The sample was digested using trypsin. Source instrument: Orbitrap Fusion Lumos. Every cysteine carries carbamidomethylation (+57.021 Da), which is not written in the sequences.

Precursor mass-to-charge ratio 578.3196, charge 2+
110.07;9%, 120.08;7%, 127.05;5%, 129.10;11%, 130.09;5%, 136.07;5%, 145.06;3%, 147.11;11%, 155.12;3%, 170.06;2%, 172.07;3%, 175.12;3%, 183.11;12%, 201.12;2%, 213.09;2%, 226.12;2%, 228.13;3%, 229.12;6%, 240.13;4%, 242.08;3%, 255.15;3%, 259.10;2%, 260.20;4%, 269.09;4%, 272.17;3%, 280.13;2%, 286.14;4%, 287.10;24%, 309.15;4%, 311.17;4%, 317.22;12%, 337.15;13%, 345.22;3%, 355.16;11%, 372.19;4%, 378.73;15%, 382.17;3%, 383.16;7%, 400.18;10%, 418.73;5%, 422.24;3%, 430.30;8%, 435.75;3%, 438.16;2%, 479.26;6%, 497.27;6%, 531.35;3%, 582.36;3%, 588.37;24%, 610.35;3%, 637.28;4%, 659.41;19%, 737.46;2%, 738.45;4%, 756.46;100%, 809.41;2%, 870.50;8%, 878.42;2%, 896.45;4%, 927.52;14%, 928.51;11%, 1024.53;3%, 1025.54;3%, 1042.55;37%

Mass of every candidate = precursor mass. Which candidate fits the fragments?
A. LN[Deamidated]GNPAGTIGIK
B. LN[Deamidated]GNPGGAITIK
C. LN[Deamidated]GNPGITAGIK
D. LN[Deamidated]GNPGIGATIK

A, LN[Deamidated]GNPAGTIGIK. Matches among the b and y ions: 17 for A, 13 for B, 14 for C and 13 for D.

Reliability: very high
Peak annotations: 147.11 y1 +K; 260.20 y2 +I; 317.22 y3 +G; 430.30 y4 +I; 531.35 y5 +T; 588.37 y6 +G; 659.41 y7 +A; 756.46 y8 +P; 378.73 y8²⁺; 870.50 y9 +N; 435.75 y9²⁺; 927.52 y10 +G; 1042.55 y11 +N[Deamidated]; 229.12 b2 +LN[Deamidated]; 286.14 b3 +G; 400.18 b4 +N; 896.45 b10; 129.10 y1-H2O; 130.09 y1-NH3; 738.45 y8-H2O; 1024.53 y11-H2O; 382.17 b4-H2O; 383.16 b4-NH3; 201.12 a2; 372.19 a4; 172.07 internal GN; 226.12 internal PAG; 287.10 internal N[Deamidated]GN; 497.27 internal PAGTIG; 1025.54 y11-H2O iso1